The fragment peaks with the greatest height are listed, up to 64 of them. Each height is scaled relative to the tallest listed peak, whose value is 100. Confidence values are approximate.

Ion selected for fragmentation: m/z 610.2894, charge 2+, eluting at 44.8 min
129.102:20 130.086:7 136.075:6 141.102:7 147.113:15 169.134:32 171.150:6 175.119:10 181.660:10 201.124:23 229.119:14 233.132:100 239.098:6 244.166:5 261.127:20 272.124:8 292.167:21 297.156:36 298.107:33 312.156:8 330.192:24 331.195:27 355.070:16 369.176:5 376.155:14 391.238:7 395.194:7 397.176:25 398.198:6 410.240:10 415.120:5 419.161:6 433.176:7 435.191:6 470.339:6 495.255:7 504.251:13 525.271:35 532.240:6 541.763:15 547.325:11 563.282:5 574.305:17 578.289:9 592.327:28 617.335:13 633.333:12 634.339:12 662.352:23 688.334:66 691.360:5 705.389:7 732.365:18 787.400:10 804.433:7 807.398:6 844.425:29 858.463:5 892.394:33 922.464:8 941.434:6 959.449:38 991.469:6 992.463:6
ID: M[Oxidation]IDGVYKVC[Trioxidation]K
P(correct): 0.90
Error: +1.5 ppm
Share of listed intensity explained: 54%
Backbone bonds with an ion: 8 of 9
From protein: ESX-1 secretion-associated protein EspE (espE, P9WJD3)
Order not shown by the fragments: M1-I2
Interpreted peaks:
m/z 129.102: y1-H2O+
m/z 130.086: y1-NH3+
m/z 136.075: imm Y
m/z 147.113: y1+
m/z 201.124: internal ID-CO
m/z 229.119: internal ID
m/z 233.132: a2+
m/z 261.127: b2+
m/z 272.124: internal DGV
m/z 292.167: internal YK
m/z 298.107: y2+
m/z 312.156: b3-CH4SO+
m/z 369.176: b4-CH4SO+
m/z 376.155: b3+
m/z 397.176: y3+
m/z 433.176: b4+
m/z 435.191: internal DGVY
m/z 504.251: a5+
m/z 525.271: y4+
m/z 532.240: b5+
m/z 578.289: precursor-CH4SO++
m/z 688.334: y5+
m/z 787.400: y6+
m/z 844.425: y7+
m/z 922.464: b8+
m/z 941.434: y8-H2O+
m/z 959.449: y8+

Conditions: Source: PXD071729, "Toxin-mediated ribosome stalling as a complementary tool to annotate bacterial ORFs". The biological source of the sample is Mycobacterium tuberculosis H37Rv. Digestion was done with trypsin. The peptides were measured on Orbitrap Eclipse.